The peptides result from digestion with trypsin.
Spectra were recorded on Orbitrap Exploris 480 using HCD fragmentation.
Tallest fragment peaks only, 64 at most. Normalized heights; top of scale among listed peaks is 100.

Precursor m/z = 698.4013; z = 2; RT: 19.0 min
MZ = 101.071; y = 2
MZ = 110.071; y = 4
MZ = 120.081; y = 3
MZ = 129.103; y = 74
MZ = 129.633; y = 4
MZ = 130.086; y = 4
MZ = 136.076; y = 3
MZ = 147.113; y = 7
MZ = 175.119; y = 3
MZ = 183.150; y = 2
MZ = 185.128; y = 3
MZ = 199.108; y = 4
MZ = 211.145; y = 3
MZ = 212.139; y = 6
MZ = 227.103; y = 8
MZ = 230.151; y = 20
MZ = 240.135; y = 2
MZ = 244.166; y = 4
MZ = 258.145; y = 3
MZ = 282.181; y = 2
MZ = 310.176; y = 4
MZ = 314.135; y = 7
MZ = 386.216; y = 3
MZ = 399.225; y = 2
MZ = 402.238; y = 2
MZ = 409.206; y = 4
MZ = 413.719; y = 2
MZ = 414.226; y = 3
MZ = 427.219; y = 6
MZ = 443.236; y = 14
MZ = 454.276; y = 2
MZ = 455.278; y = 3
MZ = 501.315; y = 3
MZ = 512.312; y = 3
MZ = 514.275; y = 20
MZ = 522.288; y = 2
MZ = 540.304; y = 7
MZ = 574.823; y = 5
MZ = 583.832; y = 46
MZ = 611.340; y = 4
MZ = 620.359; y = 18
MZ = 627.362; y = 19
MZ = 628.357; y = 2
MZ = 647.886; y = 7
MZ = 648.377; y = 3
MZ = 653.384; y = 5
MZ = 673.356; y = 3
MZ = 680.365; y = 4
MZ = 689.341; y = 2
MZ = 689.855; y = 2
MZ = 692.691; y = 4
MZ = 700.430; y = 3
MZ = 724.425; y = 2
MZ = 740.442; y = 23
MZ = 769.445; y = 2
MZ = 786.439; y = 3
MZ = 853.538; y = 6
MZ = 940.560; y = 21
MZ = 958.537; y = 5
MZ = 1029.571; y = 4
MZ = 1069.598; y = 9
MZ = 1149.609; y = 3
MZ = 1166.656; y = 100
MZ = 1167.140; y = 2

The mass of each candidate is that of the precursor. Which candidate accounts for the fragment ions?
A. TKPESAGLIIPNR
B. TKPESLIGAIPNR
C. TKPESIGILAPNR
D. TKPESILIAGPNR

It is D, TKPESILIAGPNR. Matches among the b and y ions: 10 for A, 13 for B, 11 for C and 15 for D.

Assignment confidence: secure, 99%
Fragment annotation: 1166.656 = y11+, 583.832 = y11++, 740.442 = y7+, 940.560 = y9+, 230.151 = b2+, 514.275 = y5+, 627.362 = y6+, 443.236 = y4+, 1069.598 = y10+, 227.103 = int(PE), 540.304 = int(PESIL), 647.886 = y12++, 314.135 = int(PES), 212.139 = b2-H2O+, 853.538 = y8+, 427.219 = int(PESI), 574.823 = y11-H2O++, 653.384 = int(PESILI), 310.176 = b3-NH3+, 199.108 = int(PE-CO), 611.340 = b12++, 175.119 = y1+, 185.128 = int(IA), 386.216 = y3+, 769.445 = b7+